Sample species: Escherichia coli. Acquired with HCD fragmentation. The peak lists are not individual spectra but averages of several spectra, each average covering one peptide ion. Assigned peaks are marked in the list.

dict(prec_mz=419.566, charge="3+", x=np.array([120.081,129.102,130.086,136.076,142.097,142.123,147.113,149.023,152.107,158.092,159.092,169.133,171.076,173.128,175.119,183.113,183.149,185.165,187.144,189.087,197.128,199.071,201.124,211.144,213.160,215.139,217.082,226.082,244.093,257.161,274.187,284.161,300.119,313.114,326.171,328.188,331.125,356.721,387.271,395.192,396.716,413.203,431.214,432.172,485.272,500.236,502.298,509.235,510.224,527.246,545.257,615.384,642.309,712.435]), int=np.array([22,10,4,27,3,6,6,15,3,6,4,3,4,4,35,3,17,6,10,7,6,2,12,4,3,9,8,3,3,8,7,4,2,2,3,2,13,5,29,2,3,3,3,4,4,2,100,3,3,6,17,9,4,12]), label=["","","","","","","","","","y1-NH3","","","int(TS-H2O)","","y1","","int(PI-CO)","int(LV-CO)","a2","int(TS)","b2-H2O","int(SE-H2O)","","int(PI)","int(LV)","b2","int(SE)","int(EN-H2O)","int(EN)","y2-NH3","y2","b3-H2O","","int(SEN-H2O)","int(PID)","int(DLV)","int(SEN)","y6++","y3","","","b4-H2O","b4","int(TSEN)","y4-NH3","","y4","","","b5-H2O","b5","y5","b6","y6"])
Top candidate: LTSENPIDLVR (near certain, 99%)
PTMs: none; Molecular formula: C54H93N15O19; Monoisotopic mass: 1255.6772 Da; Share of listed intensity explained: 72%